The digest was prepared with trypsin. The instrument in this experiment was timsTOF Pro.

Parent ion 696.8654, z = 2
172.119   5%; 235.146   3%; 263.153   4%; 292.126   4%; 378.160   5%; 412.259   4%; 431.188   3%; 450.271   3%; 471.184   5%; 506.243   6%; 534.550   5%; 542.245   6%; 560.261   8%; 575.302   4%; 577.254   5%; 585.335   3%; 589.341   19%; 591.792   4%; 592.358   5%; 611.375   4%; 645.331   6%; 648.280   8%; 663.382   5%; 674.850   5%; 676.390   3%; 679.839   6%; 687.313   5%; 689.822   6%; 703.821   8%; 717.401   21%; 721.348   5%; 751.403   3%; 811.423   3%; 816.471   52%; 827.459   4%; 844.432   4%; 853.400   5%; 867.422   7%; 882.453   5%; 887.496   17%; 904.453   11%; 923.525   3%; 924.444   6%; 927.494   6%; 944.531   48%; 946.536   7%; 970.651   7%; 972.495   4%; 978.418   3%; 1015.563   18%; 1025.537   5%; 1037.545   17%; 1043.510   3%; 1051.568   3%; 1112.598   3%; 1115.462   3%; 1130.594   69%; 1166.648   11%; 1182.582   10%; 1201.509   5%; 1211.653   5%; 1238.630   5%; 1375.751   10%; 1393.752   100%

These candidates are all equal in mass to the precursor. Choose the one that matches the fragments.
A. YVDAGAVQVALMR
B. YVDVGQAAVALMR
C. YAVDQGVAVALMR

(A)

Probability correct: 0.99
Fragment matches: 1130.59 is y11 | 816.47 is y7 | 944.53 is y9 | 717.40 is y6 | 589.34 is y5 | 1015.56 is y10 | 887.50 is y8 | 927.49 is y9-NH3 | 1211.65 is y12-H2O | 378.16 is b3 | 577.25 is b6 | 235.15 is a2 | 1112.60 is y11-H2O | 431.19 is b4-H2O